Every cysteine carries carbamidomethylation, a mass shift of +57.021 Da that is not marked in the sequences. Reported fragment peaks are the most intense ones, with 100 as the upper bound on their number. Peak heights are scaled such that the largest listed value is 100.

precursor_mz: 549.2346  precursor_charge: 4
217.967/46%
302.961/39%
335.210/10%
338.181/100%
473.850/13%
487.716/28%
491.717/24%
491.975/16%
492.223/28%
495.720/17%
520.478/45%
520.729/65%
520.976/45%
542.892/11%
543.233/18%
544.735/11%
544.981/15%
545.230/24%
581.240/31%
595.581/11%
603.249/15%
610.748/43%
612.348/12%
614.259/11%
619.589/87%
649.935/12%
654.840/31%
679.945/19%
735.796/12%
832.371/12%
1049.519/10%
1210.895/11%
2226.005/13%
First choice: DDRSWSSRDDYSRDDYR - 0.99
Formula: C89H128N30O36
Theoretical neutral mass: 2192.9108 Da
Error: -0.7 ppm
Explained intensity: 65%
Bond coverage: 10 of 16
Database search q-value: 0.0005
Protein match: Eukaryotic translation initiation factor 4B (EIF4B, P23588)
Residues: 306-322
Protein's organism: Homo sapiens
Neutral mass: 2192.909 Da
Residues whose order the peaks leave open: S4-R8, Y11-S12, Y16-R17
Fragment annotation: 338.18 y2, 487.72 y7^2, 491.72 y15^4, 495.72 b8^2, 520.48 y16^4, 520.73 y16^4 M+1, 520.98 y16^4 M+2, 542.89 b13^3, 544.74 precursor-H2O^4, 544.98 precursor-NH3^4, 545.23 y8^2, 581.24 b14^3, 603.25 y14^3, 610.75 b10^2, 619.59 b15^3, 735.80 b12^2

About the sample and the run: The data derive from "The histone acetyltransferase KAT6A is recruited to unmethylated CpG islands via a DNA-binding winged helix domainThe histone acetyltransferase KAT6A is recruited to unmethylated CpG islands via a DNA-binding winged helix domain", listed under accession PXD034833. organism=Homo sapiens. Recorded for this sample: strain: HEK293; material: cells; extract: FLAG immunoprecipitation. Digestion: trypsin. Measured on Q Exactive HF (HCD).